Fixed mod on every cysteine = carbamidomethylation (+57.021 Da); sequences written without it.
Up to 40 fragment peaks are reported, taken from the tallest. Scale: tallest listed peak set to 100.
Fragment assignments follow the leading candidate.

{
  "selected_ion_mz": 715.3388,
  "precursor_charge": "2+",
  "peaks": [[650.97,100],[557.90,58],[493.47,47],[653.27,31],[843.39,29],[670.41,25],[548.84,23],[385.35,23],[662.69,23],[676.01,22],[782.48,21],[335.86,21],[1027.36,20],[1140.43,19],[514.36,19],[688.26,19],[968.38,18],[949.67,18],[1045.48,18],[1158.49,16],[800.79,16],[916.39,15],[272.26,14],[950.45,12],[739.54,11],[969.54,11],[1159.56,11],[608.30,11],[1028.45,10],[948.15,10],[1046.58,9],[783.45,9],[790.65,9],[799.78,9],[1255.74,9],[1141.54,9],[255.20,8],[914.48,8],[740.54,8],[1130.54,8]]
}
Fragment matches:
650.97	y10(2+)
557.90	y8(2+)
493.47	y7(2+)
670.41	y5
548.84	y8-18(2+)
385.35	y3
782.48	y6-17
335.86	y5(2+)
514.36	y4
1045.48	b8
1158.49	b9
916.39	b7
272.26	y2
1159.56	b9+i
1046.58	b8+i
783.45	y6-17+i
1255.74	b10
255.20	y2-17
1130.54	a9
Best match: EGEEWERELPR [very high]
PTMs: none
Chemical formula: C61H92N18O22
Calculated mass: 1428.6634 Da
Protein match: thioredoxin-dependent peroxiredoxin (Prdx4, B1AZS9)
Taxon: Mus musculus

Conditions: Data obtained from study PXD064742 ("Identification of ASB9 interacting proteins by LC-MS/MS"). The sample was taken from Mus musculus. Digested with trypsin. The experiment used LTQ Orbitrap Velos as its mass spectrometer. Low-resolution MS/MS; allow 0.5 m/z on fragment masses.